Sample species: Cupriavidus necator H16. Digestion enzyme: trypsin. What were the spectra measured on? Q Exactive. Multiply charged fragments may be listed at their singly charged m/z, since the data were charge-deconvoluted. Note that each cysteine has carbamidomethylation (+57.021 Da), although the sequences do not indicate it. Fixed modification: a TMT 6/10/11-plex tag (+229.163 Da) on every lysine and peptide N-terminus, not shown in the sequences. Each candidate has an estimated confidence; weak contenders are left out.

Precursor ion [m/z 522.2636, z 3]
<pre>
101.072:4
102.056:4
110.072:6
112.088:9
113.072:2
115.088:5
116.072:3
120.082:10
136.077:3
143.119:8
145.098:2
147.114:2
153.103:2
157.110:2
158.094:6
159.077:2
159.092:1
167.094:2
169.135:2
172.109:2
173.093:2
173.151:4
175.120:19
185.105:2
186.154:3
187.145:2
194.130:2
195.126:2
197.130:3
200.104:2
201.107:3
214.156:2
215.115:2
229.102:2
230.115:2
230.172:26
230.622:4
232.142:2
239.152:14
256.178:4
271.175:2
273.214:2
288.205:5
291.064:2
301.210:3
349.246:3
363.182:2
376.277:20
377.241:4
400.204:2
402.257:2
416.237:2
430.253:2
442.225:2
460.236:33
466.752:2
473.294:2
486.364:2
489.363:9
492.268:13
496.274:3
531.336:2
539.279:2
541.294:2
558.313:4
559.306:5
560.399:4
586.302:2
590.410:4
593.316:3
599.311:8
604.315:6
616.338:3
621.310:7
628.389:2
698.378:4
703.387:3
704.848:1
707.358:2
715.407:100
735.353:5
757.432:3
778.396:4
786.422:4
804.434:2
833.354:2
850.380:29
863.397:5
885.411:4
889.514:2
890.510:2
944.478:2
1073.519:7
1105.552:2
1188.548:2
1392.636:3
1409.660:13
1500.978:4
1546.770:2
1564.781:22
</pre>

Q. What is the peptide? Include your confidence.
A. FDENDVRPMGR, 99%

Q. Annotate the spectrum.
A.
- Imm-E, 102.06
- Imm-R-NH3, 112.09
- Imm-F, 120.08
- y1-H2O, 157.11
- y1-NH3, 158.09
- y1, 175.12
- internal PM-CO, 201.11
- y2-NH3, 215.12
- internal PM, 229.10
- whole tag, 230.17
- y4 2+, 230.62
- y2, 232.14
- internal VR, 256.18
- a1, 349.25
- y3, 363.18
- b1, 377.24
- y4-H2O, 442.23
- y4, 460.24
- b2, 492.27
- a3, 593.32
- y5-NH3, 599.31
- y5, 616.34
- b3, 621.31
- y6-NH3, 698.38
- a4, 707.36
- y6, 715.41
- b4, 735.35
- b5-NH3, 833.35
- b5, 850.38
- y8, 944.48
- y9, 1073.52
- b7, 1105.55
- y10, 1188.55
- parent, 1564.78

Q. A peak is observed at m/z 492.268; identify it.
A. Assignment for m/z 492.268: b2, i.e. the first 2 residues (FD), charge 1+.

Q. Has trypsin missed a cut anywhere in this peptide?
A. No missed cleavages.

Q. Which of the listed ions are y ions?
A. y1, y2, y3, y4, y5, y6, y8, y9 and y10.